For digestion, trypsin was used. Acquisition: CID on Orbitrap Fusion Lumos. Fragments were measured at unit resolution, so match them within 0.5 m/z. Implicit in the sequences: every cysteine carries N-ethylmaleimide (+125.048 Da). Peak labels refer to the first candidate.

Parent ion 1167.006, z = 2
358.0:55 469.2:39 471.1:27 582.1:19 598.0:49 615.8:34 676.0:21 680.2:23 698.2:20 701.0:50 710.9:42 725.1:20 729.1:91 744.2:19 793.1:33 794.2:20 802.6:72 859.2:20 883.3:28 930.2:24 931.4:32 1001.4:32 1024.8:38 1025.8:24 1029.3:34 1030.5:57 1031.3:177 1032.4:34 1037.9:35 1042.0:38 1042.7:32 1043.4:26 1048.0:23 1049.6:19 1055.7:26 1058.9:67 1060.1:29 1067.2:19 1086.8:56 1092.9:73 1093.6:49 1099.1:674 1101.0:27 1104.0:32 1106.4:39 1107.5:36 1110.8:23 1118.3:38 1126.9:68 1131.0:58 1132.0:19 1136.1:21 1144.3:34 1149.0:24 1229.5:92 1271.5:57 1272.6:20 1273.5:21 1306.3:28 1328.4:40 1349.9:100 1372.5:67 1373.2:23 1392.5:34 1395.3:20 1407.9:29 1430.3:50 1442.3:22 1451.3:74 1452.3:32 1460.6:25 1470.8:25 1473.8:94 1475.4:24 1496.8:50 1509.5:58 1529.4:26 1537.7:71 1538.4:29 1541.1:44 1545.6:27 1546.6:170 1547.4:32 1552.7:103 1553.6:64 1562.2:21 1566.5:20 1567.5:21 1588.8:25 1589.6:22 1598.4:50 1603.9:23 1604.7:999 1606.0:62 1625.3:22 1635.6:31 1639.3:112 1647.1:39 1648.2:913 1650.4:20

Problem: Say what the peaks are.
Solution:
m/z 1001.4: y8
m/z 1229.5: y9 +C
m/z 1392.5: y10 +Y
m/z 1604.7: y12 +PD
m/z 729.1: b5
m/z 1460.6: b10
m/z 469.2: b3-H2O

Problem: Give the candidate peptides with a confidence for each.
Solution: EECEIPDYCQENLQTLR (prob. 99%)